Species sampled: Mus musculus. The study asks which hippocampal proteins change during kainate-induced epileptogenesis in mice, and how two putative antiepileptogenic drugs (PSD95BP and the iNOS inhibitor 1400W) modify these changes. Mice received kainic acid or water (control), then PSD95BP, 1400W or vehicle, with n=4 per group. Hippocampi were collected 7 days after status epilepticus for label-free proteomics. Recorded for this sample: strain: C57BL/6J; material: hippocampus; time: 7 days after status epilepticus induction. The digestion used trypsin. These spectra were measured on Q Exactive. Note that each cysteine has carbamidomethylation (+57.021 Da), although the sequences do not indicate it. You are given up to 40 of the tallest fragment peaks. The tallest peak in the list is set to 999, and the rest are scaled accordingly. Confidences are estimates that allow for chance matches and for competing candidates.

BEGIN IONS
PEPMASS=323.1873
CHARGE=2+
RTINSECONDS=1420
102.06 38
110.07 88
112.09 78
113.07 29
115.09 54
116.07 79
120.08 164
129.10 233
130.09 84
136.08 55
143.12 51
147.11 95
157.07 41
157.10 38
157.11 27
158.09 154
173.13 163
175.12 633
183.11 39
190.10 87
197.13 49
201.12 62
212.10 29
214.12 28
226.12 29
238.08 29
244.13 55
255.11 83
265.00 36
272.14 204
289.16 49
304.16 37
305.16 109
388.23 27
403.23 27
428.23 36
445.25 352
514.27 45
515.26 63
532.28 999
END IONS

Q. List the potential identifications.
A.
- LSGAAAR: very likely, 95%

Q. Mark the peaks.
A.
  112.09 imm(R-NH3)
  157.11 y1-H2O
  158.09 y1-NH3
  173.13 a2
  175.12 y1
  183.11 b2-H2O
  201.12 b2
  214.12 int. AAA
  388.23 y4
  428.23 y5-NH3
  445.25 y5
  514.27 y6-H2O
  515.26 y6-NH3
  532.28 y6

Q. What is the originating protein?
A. Cyclin-dependent kinase 4 inhibitor D (Cdkn2d, Q60773), residues 12 to 18.

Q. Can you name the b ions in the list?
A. b2.

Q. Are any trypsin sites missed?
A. None present.